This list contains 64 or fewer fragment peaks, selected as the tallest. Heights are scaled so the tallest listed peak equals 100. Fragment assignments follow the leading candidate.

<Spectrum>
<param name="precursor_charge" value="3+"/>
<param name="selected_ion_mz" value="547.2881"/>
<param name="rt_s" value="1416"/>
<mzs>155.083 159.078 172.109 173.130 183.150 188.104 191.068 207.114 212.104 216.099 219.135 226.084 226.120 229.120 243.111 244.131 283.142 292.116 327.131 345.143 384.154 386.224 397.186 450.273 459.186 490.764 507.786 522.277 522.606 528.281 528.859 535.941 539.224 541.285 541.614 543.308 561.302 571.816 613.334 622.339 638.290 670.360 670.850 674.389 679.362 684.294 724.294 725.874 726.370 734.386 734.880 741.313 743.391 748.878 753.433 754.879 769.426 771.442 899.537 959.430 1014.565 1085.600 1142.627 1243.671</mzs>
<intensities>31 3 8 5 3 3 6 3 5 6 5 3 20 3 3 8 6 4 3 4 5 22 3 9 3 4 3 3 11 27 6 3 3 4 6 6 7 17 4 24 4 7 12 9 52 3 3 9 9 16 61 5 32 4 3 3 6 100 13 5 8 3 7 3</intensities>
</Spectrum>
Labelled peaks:
b2	155.083
internal TG	159.078
internal NT-CO	188.104
y2	191.068
internal NT	216.099
internal PQ	226.120
internal QN	243.111
internal DK	244.131
b3	283.142
y3	292.116
internal TGAD	345.143
y7++	386.224
b4	397.186
y8++	450.273
y9++	507.786
y15+++	528.281
prec-H2O+++	541.285
prec-NH3+++	541.614
y10++	543.308
y5	561.302
y11++	571.816
y12-H2O++	613.334
y12++	622.339
y13-H2O++	670.360
y13-NH3++	670.850
y6	674.389
y13++	679.362
b8-NH3	724.294
y14-H2O++	734.386
y14-NH3++	734.880
y14++	743.391
y7-H2O	753.433
y7	771.442
y8	899.537
y9	1014.565
y10	1085.600
y11	1142.627
y12	1243.671
Candidate sequences: {"GPQNTGADKPLRITGD": 0.99}
Formula: C68H114N22O25
Calculated mass: 1638.8325 Da
Share of listed intensity explained: 82%
Bond coverage: 13 of 15
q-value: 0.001
Species: Homo sapiens
Observed mass: 1638.842 Da

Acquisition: Organism(s): Homo sapiens. Experimental condition: strain: Karpas-1106P; material: cells (cell line); health: primary mediastinal large B-cell lymphoma; extract: HLA class-I bound peptides (W6/32 immunopurification). Keep in mind that nobody digested this sample with a protease before measuring it. The instrument in this experiment was Q Exactive; ions were fragmented by HCD.